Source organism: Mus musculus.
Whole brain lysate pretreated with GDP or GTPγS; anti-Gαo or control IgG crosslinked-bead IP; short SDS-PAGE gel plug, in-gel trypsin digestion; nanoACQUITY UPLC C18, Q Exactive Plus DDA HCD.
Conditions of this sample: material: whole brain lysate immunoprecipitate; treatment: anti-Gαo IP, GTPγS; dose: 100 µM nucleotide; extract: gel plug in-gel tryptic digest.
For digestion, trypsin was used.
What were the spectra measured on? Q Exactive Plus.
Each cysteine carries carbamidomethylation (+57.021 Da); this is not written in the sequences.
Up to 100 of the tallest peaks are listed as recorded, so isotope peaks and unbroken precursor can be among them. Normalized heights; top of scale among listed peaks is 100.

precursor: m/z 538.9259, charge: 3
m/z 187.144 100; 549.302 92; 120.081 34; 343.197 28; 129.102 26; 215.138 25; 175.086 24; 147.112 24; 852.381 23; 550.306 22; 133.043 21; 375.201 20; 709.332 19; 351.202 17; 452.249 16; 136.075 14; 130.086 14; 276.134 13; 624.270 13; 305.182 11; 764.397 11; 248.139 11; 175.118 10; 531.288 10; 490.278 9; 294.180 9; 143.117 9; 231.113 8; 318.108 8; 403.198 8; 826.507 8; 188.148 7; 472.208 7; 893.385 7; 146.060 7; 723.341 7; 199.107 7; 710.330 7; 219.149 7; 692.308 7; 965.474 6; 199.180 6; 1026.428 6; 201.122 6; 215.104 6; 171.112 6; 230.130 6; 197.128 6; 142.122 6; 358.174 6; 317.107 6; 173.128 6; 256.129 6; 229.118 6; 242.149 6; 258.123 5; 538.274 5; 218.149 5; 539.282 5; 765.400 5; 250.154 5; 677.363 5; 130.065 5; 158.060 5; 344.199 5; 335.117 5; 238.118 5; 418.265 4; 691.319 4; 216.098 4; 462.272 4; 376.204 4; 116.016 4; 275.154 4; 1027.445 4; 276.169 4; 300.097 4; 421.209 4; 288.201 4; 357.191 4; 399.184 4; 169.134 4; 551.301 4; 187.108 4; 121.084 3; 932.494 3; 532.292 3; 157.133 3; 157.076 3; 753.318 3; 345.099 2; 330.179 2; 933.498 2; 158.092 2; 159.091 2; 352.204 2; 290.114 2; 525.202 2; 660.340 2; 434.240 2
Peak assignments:
y1 147.11
y2 294.18
y3 351.20
y4 452.25
y5 549.30
y5^2 275.15
y6 709.33
y8 1026.43
b2 215.14
b3 343.20
y1-H2O 129.10
y1-NH3 130.09
y2-H2O 276.17
y4-H2O 434.24
y5-H2O 531.29
y6-H2O 691.32
y6-NH3 692.31
b2-H2O 197.13
a2 187.14
int. PT-CO 171.11
int. VD-CO 187.11
int. PT 199.11
int. VD 215.10
int. PTG-H2O 238.12
int. IQ 242.15
int. QF-CO 248.14
int. PTG 256.13
int. QF 276.13
int. DW(+15.99)-CO 290.11
int. DW(+15.99) 318.11
int. QFV 375.20
int. PTGF 403.20
imm. F 120.08
imm. C(cam) 133.04
imm. W 159.09
imm. F M+1 121.08
a2 M+1 188.15
b3 M+1 344.20
y3 M+1 352.20
int. QFV M+1 376.20
y5-H2O M+1 532.29
y5 M+1 550.31
y6 M+1 710.33
Proposed sequence: TIQFVDW(+15.99)CPTGFK (75%); something unlisted (25%)